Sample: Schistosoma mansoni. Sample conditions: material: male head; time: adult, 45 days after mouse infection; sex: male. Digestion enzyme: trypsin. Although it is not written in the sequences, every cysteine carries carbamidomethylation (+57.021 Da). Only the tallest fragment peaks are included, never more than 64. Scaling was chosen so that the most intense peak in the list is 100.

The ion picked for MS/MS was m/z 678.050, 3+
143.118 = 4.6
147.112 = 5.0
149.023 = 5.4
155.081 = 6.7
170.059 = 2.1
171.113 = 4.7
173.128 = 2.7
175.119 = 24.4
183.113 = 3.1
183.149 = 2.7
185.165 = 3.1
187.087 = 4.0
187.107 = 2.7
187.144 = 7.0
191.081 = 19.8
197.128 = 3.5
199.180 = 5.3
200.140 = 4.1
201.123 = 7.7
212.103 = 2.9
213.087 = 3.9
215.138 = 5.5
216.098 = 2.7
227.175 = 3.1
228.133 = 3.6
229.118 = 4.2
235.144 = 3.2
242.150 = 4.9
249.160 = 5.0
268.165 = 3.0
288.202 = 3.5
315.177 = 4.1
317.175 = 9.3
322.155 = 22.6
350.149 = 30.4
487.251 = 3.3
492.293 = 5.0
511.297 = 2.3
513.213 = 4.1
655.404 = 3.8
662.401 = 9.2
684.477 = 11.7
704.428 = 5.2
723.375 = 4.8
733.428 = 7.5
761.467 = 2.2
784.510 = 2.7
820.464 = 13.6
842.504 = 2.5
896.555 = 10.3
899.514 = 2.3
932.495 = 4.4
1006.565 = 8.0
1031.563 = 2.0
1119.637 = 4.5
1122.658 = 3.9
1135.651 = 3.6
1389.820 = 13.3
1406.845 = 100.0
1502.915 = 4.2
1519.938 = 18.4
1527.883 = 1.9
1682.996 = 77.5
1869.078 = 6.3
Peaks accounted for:
y1 +R: 175.12
y2 +L: 288.20
y6: 684.48
y8 +PD: 896.56
y12(2+): 655.40
y13 +P: 1406.85
y14 +L: 1519.94
y15 +Y: 1683.00
y16 +W: 1869.08
b2 +YW: 350.15
b3 +Y: 513.21
y10-NH3: 1122.66
y13-NH3: 1389.82
y14-NH3: 1502.92
a2: 322.16
GI-CO internal: 143.12
PG internal: 155.08
GI internal: 171.11
IS-CO internal: 173.13
IS-H2O internal: 183.11
LL-CO internal: 199.18
IS internal: 201.12
PD internal: 213.09
LL internal: 227.18
LPG internal: 268.17
PGISR internal: 511.30
Best candidate: YWYLPGISRPDVIALLR
Match probability: 99%
PTMs: none; Chemical formula: C98H150N24O23; Calculated mass: 2031.1306 Da; Bonds covered: 9 of 16; Residues whose order the peaks leave open: G6-R9, P10-D11, V12-L15